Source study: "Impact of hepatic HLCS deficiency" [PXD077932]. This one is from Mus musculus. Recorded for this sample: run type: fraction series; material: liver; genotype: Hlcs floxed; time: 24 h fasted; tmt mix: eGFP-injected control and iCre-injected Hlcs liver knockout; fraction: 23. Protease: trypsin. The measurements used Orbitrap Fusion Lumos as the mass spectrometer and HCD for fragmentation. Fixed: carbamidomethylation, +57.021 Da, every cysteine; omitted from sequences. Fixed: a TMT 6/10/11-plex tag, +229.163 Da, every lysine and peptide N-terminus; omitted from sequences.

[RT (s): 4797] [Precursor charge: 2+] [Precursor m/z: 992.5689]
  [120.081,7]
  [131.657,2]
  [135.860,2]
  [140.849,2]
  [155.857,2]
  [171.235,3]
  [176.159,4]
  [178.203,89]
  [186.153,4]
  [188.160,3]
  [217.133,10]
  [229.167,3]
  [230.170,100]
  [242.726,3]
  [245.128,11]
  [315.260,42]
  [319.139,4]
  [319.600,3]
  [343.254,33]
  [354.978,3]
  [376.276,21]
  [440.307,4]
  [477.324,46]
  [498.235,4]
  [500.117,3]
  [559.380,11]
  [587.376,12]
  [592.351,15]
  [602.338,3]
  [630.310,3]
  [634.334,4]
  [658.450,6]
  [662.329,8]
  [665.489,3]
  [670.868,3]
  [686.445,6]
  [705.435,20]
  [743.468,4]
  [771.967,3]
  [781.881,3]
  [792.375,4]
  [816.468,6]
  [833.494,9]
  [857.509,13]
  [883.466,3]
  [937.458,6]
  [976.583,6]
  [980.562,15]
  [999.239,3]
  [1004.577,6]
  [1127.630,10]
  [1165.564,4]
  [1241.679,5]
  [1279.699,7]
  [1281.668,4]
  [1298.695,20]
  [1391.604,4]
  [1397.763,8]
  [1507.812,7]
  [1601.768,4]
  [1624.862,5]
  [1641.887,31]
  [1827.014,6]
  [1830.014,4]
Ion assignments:
imm F 120.08
internal-PF-CO 217.13
whole tag 230.17
internal-PF 245.13
a1 315.26
internal-GNF 319.14
b1 343.25
y1 376.28
b2 440.31
y2 477.32
a3 559.38
b3 587.38
y3 592.35
a4 658.45
internal-PFVGNF 662.33
b4 686.45
y4 705.44
b5 743.47
y5-NH3 816.47
y5 833.49
b6 857.51
a7 976.58
y6 980.56
b7 1004.58
y7 1127.63
y8 1241.68
b9 1279.70
y9-NH3 1281.67
y9 1298.70
y10 1397.76
b11 1507.81
y12-NH3 1624.86
y12 1641.89
Match: LPFVGNFFQIDTK [0.99]
Mods: only the fixed ones
Monoisotopic mass: 1983.1235 Da
Explained intensity: 73%
Backbone bonds with an ion: 12 of 12
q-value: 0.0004
Protein's organism: Mus musculus
Neutral mass: 1983.123 Da
Order not shown by the fragments: none